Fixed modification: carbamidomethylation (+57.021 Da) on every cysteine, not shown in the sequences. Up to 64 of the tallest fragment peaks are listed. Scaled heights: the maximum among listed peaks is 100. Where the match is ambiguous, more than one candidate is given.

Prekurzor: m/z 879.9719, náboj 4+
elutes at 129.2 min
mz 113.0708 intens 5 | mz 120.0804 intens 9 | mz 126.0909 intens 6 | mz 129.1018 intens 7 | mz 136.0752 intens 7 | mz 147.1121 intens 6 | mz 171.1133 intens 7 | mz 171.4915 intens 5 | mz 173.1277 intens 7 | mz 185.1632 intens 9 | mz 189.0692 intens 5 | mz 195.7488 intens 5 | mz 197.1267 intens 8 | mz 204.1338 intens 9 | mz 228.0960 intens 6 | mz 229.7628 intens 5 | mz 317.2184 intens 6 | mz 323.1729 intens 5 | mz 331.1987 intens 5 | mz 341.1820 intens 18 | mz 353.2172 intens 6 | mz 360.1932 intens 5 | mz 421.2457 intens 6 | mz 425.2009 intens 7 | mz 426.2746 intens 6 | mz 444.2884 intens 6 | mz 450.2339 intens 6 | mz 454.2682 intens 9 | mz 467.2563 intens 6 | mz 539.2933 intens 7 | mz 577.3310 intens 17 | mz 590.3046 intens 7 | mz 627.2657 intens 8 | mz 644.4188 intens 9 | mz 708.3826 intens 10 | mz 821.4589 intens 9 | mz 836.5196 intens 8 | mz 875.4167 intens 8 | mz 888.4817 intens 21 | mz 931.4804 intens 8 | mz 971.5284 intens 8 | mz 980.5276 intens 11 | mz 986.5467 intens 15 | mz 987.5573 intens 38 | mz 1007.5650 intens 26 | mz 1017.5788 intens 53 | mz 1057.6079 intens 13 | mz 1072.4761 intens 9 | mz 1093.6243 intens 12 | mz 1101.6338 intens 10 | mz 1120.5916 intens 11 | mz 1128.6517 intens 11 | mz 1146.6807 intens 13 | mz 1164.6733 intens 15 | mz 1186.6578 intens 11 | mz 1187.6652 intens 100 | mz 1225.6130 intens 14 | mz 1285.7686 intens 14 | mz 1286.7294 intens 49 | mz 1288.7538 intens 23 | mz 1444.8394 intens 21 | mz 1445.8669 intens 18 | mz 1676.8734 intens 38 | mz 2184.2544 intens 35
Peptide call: GMQSSALAQAVM[+15.9949]AAAVNIDNLSVIKPVIMPVAYK
Assignment confidence: 85%
Not ruled out: something unlisted 15%
Molecular formula: C155H262N40O46S3
Calculated mass: 3515.8554 Da
Error: +0.9 ppm
Share of listed intensity explained: 33%
Cleavages seen: 10 of 33
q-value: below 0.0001
Peaks accounted for:
1017.5788	y9+
1286.7294	y24++
1676.8734	b33-H2O++
2184.2544	y20+
1007.5650	y18++
1444.8394	y13+
577.3310	y5+
1128.6517	y10-NH3+
708.3826	y6+
821.4589	y7+
136.0752	Y immonium
129.1018	y1-H2O+
147.1121	y1+
189.0692	b2+

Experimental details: The biological material was derived from Staphylococcus aureus. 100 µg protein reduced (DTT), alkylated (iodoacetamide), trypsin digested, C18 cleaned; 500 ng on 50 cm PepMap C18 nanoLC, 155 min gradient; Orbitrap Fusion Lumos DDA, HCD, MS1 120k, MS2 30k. Digestion was done with trypsin. The instrument in this experiment was Orbitrap Fusion Lumos.